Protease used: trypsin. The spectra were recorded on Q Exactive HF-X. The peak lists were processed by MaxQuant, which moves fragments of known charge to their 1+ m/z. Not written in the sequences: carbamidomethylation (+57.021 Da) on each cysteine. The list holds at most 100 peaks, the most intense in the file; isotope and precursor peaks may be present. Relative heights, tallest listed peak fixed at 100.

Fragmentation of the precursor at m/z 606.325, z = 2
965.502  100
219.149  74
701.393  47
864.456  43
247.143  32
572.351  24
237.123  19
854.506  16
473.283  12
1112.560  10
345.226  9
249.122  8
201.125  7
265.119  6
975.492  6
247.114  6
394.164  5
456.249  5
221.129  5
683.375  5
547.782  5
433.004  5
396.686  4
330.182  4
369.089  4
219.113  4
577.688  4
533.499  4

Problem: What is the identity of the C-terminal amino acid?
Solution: Arginine, i.e. R.

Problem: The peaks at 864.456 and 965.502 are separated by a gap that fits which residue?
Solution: Measured gap 101.046 versus residue mass 101.048: a match to threonine (T).

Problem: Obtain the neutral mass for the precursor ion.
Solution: Result 1210.635 Da; calc: (m/z − 1.00728) × 2.

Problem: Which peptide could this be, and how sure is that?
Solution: VFTYEVQGLR 0.99

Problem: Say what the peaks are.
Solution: 345.226 -> y3 | 473.283 -> y4 | 572.351 -> y5 | 701.393 -> y6 | 864.456 -> y7 | 965.502 -> y8 | 247.143 -> b2 | 547.782 -> y9-H2O++ | 330.182 -> b3-H2O | 219.149 -> a2 | 221.129 -> int FT-CO | 237.123 -> int TY-CO | 249.122 -> int FT | 265.119 -> int TY

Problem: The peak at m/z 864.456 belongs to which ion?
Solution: Ion y7 is the peak at m/z 864.456: the last 7 residues (YEVQGLR), charge 1+.

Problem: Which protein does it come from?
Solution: Phycobilisome 8.9 kDa linker polypeptide, phycocyanin-associated, rod (cpcD, P31966, Picosynechococcus sp.), residues 15 to 24.